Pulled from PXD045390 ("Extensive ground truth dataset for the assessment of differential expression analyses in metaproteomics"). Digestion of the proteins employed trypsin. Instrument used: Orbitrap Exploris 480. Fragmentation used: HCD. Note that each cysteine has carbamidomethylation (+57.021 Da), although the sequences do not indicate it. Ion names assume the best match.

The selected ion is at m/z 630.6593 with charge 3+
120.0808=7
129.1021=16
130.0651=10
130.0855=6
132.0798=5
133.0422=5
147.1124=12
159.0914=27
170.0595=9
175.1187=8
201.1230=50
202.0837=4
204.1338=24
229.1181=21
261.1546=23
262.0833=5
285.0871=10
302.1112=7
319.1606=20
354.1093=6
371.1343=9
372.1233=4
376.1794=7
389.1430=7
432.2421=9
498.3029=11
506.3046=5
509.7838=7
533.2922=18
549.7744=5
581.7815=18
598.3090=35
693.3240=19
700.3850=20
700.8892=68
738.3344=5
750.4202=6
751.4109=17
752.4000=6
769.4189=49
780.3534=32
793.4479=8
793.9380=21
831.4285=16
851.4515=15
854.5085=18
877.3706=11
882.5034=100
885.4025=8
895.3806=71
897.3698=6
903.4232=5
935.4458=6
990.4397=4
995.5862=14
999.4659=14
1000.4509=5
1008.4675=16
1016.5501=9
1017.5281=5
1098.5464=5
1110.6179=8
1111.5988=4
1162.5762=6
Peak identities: 147.1124: y1 | 204.1338: y2 | 319.1606: y3 | 432.2421: y4 | 533.2922: y5 | 693.3240: y6 | 780.3534: y7 | 895.3806: y8 | 1008.4675: y9 | 831.4285: y15^2+ | 229.1181: b2 | 498.3029: b4 | 769.4189: b7 | 882.5034: b8 | 995.5862: b9 | 1110.6179: b10 | 129.1021: y1-H2O | 130.0855: y1-NH3 | 877.3706: y8-H2O | 751.4109: b7-H2O | 201.1230: a2 | 854.5085: a8 | 262.0833: int. CT | 133.0422: imm. C(cam)
Assignment: DIIRPSSLLDSCTIDGK - 99%
Mods: only the fixed ones; Molecular formula: C79H136N22O29S; Error: -0.2 ppm; Matched intensity: 56%; Bonds covered: 12 of 16; Order not fixed by the main ion series: D1-I2, I3-R4, P5-S7